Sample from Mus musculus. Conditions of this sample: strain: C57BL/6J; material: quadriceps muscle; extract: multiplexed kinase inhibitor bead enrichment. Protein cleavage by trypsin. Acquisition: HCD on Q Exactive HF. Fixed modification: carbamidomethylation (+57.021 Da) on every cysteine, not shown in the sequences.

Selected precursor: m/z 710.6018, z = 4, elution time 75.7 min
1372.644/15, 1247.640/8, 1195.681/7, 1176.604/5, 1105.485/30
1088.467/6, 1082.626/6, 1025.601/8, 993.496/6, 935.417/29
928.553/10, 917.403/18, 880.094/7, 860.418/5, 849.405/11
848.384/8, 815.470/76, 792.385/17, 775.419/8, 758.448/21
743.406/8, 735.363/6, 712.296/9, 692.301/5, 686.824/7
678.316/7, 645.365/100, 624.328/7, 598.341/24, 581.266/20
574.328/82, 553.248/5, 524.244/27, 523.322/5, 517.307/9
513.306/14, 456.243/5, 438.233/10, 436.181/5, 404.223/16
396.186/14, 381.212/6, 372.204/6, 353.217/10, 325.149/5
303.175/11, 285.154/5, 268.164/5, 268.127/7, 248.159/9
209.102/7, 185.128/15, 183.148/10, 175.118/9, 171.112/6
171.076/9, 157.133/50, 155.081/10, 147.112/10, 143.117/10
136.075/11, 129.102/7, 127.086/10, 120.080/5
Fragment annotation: y1 +K = 147.112 | y2 +T = 248.159 | y10 = 1176.604 | y11 +A = 1247.640 | y11^2+ = 624.328 | y15^2+ = 860.418 | b2 +AL = 185.128 | y1-H2O = 129.102 | a2 = 157.133
Sequence: ALQEAHQQTLDDLQ(deam)AEEDKVNTLTK (about even, 45%); ALQEAHQQ(deam)TLDDLQAEEDKVNTLTK (less likely, 10%); ALQEAHQ(deam)QTLDDLQAEEDKVNTLTK (less likely, 10%); ALQ(deam)EAHQQTLDDLQAEEDKVNTLTK (less likely, 5%)
The doubt is over which residue is modified.
Observed mass: 2838.378 Da